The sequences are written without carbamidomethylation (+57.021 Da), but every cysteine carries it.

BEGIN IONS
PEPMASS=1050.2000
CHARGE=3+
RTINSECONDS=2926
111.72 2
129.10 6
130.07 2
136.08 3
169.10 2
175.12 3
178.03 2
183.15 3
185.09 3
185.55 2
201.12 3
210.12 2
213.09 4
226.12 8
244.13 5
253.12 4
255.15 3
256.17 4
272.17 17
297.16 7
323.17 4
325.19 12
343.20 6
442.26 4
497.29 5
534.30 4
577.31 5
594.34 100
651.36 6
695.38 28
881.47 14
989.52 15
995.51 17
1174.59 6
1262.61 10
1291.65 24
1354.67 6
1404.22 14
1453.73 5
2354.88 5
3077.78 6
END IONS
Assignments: 169.10 is PA internal, 175.12 is y1, 185.09 is SP internal, 201.12 is SL internal, 226.12 is b2-H2O, 244.13 is b2, 255.15 is y2-NH3, 256.17 is ALA internal, 272.17 is y2, 297.16 is PAQ internal, 323.17 is PPQ internal, 325.19 is b3-H2O, 343.20 is b3, 497.29 is y4, 577.31 is y5-NH3, 594.34 is y5, 695.38 is y6, 881.47 is y7, 995.51 is y8, 1291.65 is y11
Sequences that fit:
- DKVVALAEGREWSLESSPAQNWTPPQPR | 90%
Theoretical neutral mass: 3147.5738 Da
Precursor error: +1.4 ppm
Bond coverage: 10 of 27
Protein match: ADP-ribosylation factor GTPase-activating protein 1 (ARFGAP1, Q8N6T3)
Observed mass: 3147.578 Da

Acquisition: The material is from Homo sapiens. Proteins were proteolysed with trypsin. Fragmentation mode: HCD.